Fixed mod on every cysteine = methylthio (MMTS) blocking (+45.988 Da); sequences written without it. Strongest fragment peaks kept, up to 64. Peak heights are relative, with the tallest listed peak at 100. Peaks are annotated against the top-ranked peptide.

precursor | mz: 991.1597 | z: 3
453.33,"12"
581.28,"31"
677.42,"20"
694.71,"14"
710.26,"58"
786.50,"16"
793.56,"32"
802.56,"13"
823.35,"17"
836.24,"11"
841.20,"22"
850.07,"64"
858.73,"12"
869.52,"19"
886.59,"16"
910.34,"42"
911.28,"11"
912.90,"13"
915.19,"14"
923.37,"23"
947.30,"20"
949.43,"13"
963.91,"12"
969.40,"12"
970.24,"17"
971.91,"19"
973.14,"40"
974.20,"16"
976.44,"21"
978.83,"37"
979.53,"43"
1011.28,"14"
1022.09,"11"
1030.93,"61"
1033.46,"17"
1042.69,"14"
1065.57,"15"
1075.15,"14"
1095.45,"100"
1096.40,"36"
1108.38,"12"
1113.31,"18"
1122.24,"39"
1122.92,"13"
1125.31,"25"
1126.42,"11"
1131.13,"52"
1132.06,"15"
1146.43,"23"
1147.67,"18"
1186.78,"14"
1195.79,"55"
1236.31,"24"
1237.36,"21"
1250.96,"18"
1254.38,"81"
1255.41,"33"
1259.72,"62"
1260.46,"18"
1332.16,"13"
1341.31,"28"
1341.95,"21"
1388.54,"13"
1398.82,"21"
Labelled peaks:
y4 581.28
y5 710.26
y6 823.35
y7 910.34
y8 1011.28
y9 1125.31
y10 1254.38
y16^2+ 912.90
y17^2+ 969.40
b6 677.42
b9 976.44
b11 1146.43
b13 1388.54
b13^2+ 694.71
b16^2+ 802.56
b18^2+ 923.37
b20^2+ 1030.93
b22^2+ 1131.13
b23^2+ 1195.79
b25^2+ 1341.31
b26^2+ 1398.82
y9-NH3 1108.38
b16-H2O^2+ 793.56
b17-H2O^2+ 850.07
b20-H2O^2+ 1022.09
b21-H2O^2+ 1065.57
b22-H2O^2+ 1122.24
b23-H2O^2+ 1186.78
b25-H2O^2+ 1332.16
y3 or b8^2+ 453.33
b10 or y19^2+ 1033.46
b12 or b24^2+ 1259.72
y7 isotope 911.28
y9 isotope 1126.42
y10 isotope 1255.41
Putative peptide: HLDVLVNNAGILEGGTIENTSLEQYDR selected as M+1
Confidence in the match: good
Explained intensity: 60% | Cleavages seen: 15 of 26 | From protein: Ketoreductase domain-containing protein (BEMITA_LOCUS8388, A0A9P0ADP8) | Residues: 83-109 | Measured neutral mass: 2970.457 Da (M+1 peak) | Residues whose order the peaks leave open: H1-V6, N7-A9, L12-E13, G14-T16, Q24-Y25

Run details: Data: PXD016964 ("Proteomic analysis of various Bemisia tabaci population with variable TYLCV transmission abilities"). Material from Bemisia tabaci was analysed. Recorded for this sample: material: whole adult insects; medium: cotton seedlings. The proteins had been digested by trypsin. MS instrument: LTQ Orbitrap Velos. The fragment scans are low resolution (about ±0.5 m/z).